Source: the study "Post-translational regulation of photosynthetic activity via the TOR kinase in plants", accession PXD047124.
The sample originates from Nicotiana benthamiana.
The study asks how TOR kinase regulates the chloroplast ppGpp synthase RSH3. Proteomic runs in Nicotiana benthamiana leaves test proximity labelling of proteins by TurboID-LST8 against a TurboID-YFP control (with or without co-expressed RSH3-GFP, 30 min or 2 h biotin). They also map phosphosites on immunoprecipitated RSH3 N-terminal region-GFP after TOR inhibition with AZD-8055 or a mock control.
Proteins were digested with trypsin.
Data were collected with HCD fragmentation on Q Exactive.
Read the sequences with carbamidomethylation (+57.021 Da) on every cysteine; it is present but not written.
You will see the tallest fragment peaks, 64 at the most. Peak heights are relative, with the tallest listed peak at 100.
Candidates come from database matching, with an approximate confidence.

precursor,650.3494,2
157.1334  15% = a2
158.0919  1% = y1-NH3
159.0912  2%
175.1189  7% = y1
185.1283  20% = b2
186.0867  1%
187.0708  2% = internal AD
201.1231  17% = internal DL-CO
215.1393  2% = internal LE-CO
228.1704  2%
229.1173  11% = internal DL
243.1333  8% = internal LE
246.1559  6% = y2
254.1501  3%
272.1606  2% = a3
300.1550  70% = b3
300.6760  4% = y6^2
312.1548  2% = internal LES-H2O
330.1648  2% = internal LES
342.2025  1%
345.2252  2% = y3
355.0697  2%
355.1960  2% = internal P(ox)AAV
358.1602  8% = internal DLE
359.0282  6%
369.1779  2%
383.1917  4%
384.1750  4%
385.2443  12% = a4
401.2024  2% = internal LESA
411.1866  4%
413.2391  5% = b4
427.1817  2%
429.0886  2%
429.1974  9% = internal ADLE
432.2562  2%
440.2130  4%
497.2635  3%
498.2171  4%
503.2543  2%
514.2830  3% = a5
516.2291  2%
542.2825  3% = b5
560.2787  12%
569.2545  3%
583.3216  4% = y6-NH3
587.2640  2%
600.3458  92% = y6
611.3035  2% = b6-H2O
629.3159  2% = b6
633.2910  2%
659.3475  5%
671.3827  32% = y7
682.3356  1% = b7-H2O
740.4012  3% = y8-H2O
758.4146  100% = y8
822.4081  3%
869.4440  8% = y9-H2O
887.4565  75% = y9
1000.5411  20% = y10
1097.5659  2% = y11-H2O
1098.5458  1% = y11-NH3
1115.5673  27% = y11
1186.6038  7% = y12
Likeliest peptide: LADLESAP(ox)AAVAR, possible